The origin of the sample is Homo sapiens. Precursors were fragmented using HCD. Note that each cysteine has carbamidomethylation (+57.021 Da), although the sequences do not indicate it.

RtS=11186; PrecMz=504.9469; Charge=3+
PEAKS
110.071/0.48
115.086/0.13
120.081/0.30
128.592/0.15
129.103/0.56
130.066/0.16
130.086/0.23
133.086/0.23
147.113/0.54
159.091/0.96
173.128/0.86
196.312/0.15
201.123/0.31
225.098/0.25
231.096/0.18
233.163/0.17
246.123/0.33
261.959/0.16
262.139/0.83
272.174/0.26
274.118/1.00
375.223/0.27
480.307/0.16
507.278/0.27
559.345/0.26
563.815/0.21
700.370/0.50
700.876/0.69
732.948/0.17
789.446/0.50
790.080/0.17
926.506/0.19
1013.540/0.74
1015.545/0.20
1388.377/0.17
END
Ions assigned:
y(1) +K 147.113
y(2) +D 262.139
y(3) +L 375.223
y(5) +AL 559.345
y(7) +MV 789.446
y(8) +H 926.506
y(9) +S 1013.540
y(9) 2+ 507.278
y(10) 2+ +I 563.815
y(12) 2+ +SW 700.370
b(2) +IS 201.123
y(1)-H2O 129.103
y(1)-NH3 130.086
a(2) 173.128
int SH 225.098
int SW-CO 246.123
int SW 274.118
H immonium 110.071
W immonium 159.091
y(12) 2+ isotope 700.876
Possible identities: {"ISWISHMVALLDK": 0.99}
Modified residues: none; Chemical formula: C70H113N17O18S; Theoretical neutral mass: 1511.8170 Da; Error: +1.2 ppm; Intensity explained: 78%; Protein: DNA-dependent protein kinase catalytic subunit (PRKDC, P78527); Residues: 3496-3508; Measured neutral mass: 1511.819 Da